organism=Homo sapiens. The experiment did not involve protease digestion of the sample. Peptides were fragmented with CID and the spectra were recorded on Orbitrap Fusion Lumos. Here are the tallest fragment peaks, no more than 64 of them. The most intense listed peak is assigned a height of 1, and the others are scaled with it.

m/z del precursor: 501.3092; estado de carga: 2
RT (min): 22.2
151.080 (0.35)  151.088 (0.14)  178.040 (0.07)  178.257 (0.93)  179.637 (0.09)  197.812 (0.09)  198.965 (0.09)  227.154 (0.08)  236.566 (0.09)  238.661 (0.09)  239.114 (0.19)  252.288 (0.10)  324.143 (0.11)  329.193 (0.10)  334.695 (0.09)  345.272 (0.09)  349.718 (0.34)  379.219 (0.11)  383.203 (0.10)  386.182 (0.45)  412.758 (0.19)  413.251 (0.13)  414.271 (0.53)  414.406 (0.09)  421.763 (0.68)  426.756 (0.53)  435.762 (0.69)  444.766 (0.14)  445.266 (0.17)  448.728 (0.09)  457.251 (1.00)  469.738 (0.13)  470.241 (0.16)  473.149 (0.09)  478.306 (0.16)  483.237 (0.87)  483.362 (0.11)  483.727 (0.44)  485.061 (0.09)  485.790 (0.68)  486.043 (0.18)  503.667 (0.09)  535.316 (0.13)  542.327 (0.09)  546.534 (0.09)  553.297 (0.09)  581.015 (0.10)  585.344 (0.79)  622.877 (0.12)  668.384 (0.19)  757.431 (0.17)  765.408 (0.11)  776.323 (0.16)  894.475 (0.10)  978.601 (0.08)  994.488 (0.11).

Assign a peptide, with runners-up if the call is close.
RTAQKTALL 98%

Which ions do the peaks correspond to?
b3 329.193, b6-H2O(2+) 334.695, b7(2+) 379.219, int. KTAL 414.271, b8-H2O(2+) 426.756, b8(2+) 435.762, b4 457.251, b5 585.344, b6-H2O 668.384, b7 757.431